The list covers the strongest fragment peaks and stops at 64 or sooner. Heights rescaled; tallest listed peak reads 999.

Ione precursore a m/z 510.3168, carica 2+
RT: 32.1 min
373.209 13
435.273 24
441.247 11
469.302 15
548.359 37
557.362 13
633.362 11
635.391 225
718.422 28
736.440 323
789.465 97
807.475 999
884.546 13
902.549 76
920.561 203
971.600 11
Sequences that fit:
  VLATSILFR, 99%
Formula: C48H82N12O12 | Cleavages seen: 6 of 8 | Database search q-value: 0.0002 | Precursor neutral mass: 1018.619 Da | Residues whose order the peaks leave open: L7-R9
What each peak is:
- 435.273: y3 +LFR
- 548.359: y4 +I
- 635.391: y5 +S
- 736.440: y6 +T
- 807.475: y7 +A
- 920.561: y8 +L
- 718.422: y6-H2O
- 789.465: y7-H2O
- 902.549: y8-H2O
- 373.209: int(LATS)

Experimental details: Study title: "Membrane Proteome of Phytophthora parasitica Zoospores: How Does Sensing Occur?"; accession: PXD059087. The sample material stems from Phytophthora nicotianae. Recorded for this sample: material: zoospore flagella membrane fraction; time: zoospore stage; medium: V8 liquid medium, then 2% water agar for 7 days, zoospores released in water; extract: membrane-enriched (Mem-PER), SDS-PAGE gel band in-gel tryptic digest. Enzyme used for proteolysis: trypsin. Spectra from timsTOF Pro.